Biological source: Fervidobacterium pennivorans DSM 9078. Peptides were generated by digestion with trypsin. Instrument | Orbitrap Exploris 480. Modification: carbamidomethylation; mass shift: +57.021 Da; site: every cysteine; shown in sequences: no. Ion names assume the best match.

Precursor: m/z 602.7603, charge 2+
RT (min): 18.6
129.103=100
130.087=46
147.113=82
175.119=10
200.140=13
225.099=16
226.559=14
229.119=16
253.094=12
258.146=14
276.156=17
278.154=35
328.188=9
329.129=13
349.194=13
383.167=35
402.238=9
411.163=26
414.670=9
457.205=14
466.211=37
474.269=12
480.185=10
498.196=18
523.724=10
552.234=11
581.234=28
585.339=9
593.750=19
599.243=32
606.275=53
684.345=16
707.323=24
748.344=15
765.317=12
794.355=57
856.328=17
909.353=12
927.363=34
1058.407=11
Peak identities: 129.103: y1-H2O | 147.113: y1 | 794.355: y7 | 606.275: y5 | 130.087: y1-NH3 | 466.211: y8(2+) | 278.154: y2 | 383.167: a4 | 927.363: b9 | 599.243: b6 | 581.234: b6-H2O | 411.163: b4 | 707.323: y6 | 593.750: precursor-H2O(2+) | 498.196: b5 | 856.328: b8 | 225.099: int(HS) | 457.205: y8-H2O(2+) | 329.129: int(PCA) | 349.194: y3 | 253.094: int(DH) | 909.353: b9-H2O | 552.234: y10(2+) | 1058.407: b10 | 523.724: y9(2+) | 480.185: b5-H2O
Peptide call: TGDHSTPCAMK
Confidence: very strong
PTMs: only the fixed ones
Error: +4.0 ppm
Share of listed intensity explained: 81%
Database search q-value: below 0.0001
Taxon: Fervidobacterium pennivorans
Observed mass: 1203.506 Da
Residues the ladder does not order: P7-C8